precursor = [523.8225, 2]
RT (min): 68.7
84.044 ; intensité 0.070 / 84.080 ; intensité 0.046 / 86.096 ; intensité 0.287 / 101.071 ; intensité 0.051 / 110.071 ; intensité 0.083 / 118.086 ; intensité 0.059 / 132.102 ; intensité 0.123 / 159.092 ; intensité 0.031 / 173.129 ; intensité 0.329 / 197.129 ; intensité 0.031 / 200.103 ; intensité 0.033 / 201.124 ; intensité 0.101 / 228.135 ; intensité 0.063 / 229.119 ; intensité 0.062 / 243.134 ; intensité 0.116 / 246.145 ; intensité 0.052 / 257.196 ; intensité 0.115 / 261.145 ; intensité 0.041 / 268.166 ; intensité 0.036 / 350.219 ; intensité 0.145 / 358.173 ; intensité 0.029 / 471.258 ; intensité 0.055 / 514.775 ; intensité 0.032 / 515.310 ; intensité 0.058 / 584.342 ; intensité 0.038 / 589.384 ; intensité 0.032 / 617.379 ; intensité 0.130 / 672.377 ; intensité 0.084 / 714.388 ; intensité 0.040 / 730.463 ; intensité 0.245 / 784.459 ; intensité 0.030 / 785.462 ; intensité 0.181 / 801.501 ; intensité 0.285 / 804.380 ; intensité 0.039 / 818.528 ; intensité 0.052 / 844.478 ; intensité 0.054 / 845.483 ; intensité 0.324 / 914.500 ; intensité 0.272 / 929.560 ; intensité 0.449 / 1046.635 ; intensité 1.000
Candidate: VLHPGLLAQV, 99%
Share of listed intensity explained: 59%; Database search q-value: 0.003; Protein match: Uncharacterized aarF domain-containing protein kinase 2 (ADCK2, Q7Z695); Protein positions: 312-321; Species: Homo sapiens; Precursor neutral mass: 1045.630 Da
Marked peaks:
* 84.044 = immonium Q-17
* 86.096 = immonium L/I
* 101.071 = immonium Q
* 110.071 = immonium H
* 118.086 = y1
* 228.135 = y2-18
* 229.119 = y2-17
* 246.145 = y2
* 268.166 = int(PGL)
* 350.219 = b3
* 515.310 = precursor-17^2
* 589.384 = a6
* 617.379 = b6
* 730.463 = b7
* 801.501 = b8
* 929.560 = b9
* 1046.635 = precursor

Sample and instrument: Taxonomy: Homo sapiens. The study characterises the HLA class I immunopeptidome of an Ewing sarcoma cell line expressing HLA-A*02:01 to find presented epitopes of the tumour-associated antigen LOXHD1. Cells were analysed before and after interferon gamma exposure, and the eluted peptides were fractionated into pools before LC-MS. Enzyme: none (no digestion step). The instrument used was Orbitrap Fusion.